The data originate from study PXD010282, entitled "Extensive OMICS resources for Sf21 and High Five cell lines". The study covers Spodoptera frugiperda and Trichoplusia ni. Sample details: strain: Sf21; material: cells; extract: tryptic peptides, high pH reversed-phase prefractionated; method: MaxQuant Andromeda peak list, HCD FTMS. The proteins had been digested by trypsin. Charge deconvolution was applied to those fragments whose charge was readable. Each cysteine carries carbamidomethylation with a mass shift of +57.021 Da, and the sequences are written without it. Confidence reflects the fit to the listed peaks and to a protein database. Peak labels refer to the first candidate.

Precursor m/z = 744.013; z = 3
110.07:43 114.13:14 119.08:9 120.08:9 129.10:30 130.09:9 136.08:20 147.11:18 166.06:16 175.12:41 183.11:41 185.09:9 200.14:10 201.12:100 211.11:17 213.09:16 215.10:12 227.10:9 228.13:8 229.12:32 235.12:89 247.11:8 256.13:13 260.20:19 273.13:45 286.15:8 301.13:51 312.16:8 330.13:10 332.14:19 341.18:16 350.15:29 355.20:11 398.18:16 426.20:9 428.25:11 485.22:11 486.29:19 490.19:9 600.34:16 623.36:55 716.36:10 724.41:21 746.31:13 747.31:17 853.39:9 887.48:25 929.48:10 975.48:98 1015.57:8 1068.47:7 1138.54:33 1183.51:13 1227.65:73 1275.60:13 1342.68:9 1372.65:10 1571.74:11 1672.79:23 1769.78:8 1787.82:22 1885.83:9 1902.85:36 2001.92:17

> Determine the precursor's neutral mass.
With 1.00728 as the proton mass, (m/z − 1.00728) × 3 = 2229.017 Da.

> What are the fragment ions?
y1+ 175.12
y5+ 623.36
y6+ 724.41
y7+ 887.48
y8+ 1015.57
y10+ 1227.65
y11+ 1342.68
y13+ 1571.74
y14+ 1672.79
y15+ 1787.82
y16+ 1902.85
y17+ 2001.92
b2+ 229.12
y16-NH3+ 1885.83
b2-H2O+ 211.11
a2+ 201.12
internal VDD 330.13
internal PDK 341.18
imm. H 110.07
imm. Y 136.08

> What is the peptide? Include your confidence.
{"EVVDDTNDDPDKYTPTHLR": "secure"}

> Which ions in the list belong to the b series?
b2.

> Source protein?
Uncharacterized protein LOC118267429 isoform X1 (LOC118267429, A0A9R0D1Y8, Spodoptera frugiperda), residues 349 to 367.

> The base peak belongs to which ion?
m/z 201.12 represents a2+, namely the first 2 residues (EV), charge 1+, minus CO.

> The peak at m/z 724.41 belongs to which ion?
The peak at m/z 724.41 is assigned to y6+, which represents the last 6 residues (TPTHLR), charge 1+.